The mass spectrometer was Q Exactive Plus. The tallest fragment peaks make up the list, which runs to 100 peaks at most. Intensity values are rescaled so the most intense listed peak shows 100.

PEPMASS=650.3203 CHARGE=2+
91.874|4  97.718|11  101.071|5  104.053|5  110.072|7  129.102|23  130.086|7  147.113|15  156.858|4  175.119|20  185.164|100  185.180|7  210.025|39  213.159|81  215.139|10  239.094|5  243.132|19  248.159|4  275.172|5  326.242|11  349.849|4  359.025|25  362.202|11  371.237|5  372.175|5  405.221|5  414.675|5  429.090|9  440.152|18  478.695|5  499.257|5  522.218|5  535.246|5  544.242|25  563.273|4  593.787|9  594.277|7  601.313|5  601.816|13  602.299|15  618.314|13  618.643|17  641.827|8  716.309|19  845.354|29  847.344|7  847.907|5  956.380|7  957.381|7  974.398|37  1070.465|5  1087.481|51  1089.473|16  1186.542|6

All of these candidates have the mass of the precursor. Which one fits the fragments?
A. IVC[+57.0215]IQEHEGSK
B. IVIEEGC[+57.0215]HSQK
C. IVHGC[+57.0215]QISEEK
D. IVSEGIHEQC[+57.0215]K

Candidate B. Per candidate, the matched b and y ions number 6 for A, 12 for B, 6 for C and 6 for D.

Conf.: confident, 99%
Ions assigned: 101.071 (imm Q); 110.072 (imm H); 129.102 (y1-H2O); 130.086 (y1-NH3); 147.113 (y1); 185.164 (a2); 213.159 (b2); 215.139 (int(IE-CO)); 243.132 (int(IE)); 275.172 (y2); 326.242 (b3); 362.202 (y3); 372.175 (int(IEE)); 478.695 (y8-H2O++); 499.257 (y4); 535.246 (y9-H2O++); 544.242 (y9++); 716.309 (y6); 845.354 (y7); 956.380 (y8-H2O); 957.381 (y8-NH3); 974.398 (y8); 1070.465 (y9-NH3); 1087.481 (y9); 1186.542 (y10)